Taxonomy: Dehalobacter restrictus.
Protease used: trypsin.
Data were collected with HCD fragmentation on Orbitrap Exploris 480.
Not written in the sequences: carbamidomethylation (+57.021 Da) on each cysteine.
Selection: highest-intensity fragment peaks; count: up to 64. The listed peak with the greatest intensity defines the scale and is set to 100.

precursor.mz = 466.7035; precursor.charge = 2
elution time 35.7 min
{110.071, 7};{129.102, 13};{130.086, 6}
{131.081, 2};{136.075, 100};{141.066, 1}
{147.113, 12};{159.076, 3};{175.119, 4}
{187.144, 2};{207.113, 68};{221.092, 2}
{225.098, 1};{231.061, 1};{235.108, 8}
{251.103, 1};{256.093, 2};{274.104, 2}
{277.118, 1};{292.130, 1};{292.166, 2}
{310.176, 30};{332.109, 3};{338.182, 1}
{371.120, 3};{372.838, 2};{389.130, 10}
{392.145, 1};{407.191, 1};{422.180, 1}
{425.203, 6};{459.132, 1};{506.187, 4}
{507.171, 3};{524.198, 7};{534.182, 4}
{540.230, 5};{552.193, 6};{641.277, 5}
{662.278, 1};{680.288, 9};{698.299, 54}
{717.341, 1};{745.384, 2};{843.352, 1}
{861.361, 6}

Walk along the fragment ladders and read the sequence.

The neutral mass is 931.392 Da for the 2+ precursor at m/z 466.7035.

The y series is read from the C-terminus and starts from water plus a proton (19.018):
y1 147.113: +128.095 = K
y2 310.176: +163.063 = Y
y3 425.203: +115.027 = D
y4 540.230: +115.027 = D
y5 641.277: +101.047 = T
y6 698.299: +57.022 = G
y7 861.361: +163.062 = Y
Remaining mass between the last y ion and MH+: 71.04 = A

b series read N-terminus first; origin at a proton (1.007):
b2 235.108: +234.101 = possibly A + Y, or F + S, or H + P
b3 292.130: +57.022 = G

Calculated mass 931.392 Da; matched peptide AYGTDDYK.

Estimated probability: 99%
Fragment ions: 129.102 y(1)-H2O, 130.086 y(1)-NH3, 131.081 int. GT-CO, 136.075 imm Y, 141.066 int. GT-H2O, 147.113 y(1), 159.076 int. GT, 207.113 a(2), 221.092 int. YG, 231.061 int. DD, 235.108 b(2), 256.093 int. GTD-H2O, 274.104 int. GTD, 292.130 b(3), 292.166 y(2)-H2O, 310.176 y(2), 332.109 int. TDD, 389.130 int. GTDD, 407.191 y(3)-H2O, 422.180 y(7)-H2O++, 425.203 y(3), 540.230 y(4), 641.277 y(5), 680.288 y(6)-H2O, 698.299 y(6), 843.352 y(7)-H2O, 861.361 y(7)